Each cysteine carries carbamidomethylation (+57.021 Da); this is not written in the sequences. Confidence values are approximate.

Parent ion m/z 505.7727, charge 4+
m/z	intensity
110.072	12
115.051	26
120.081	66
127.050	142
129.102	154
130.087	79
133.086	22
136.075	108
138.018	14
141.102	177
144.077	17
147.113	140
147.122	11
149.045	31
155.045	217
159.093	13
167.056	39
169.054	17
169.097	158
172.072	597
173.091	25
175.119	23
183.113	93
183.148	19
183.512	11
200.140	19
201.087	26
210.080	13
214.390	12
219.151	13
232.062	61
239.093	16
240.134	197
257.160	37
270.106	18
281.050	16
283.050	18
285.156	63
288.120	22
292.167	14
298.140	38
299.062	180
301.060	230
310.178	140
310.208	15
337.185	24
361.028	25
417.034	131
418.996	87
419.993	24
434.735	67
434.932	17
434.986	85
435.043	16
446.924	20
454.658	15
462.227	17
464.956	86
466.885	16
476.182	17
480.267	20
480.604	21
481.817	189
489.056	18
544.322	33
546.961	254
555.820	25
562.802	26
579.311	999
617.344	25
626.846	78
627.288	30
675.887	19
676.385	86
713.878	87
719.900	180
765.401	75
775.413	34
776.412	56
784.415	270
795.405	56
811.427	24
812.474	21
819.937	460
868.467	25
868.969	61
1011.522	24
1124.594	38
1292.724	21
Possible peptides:
#1 GNLPAESVKILRDWMYK - 99%
Mods: none | Theoretical neutral mass: 2019.0612 Da | Matched intensity: 65% | Bonds covered: 10 of 16 | Neutral mass: 2019.062 Da
Assigned peaks:
- y14^3, 579.311
- b2, 172.072
- y13^2, 819.937
- y12^2, 784.415
- y13^3, 546.961
- b2-NH3, 155.045
- y11^2, 719.900
- int PA-CO, 141.102
- int PA, 169.097
- y1-H2O, 129.102
- y1, 147.113
- y2, 310.178
- Y immonium, 136.075
- y10^2, 676.385
- y14^4 iso1, 434.986
- y1-NH3, 130.087
- y9^2, 626.846
- y14^4, 434.735
- b3, 285.156
- int PAE, 298.140
- y8, 1124.594
- a3, 257.160
- y12-H2O^2, 775.413
- y8^2, 562.802
- int AE, 201.087
- y14^2, 868.467
- int AE-CO, 173.091
- y13-NH3^2, 811.427
- int AES, 288.120
- y11^3 iso1, 480.604
- y11^3, 480.267
- int AES-H2O, 270.106
- a2, 144.077
- y2-H2O, 292.167
- W immonium, 159.093

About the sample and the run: The sample comes from Homo sapiens. The peptides come from proteins digested with trypsin. The fragments were produced by HCD.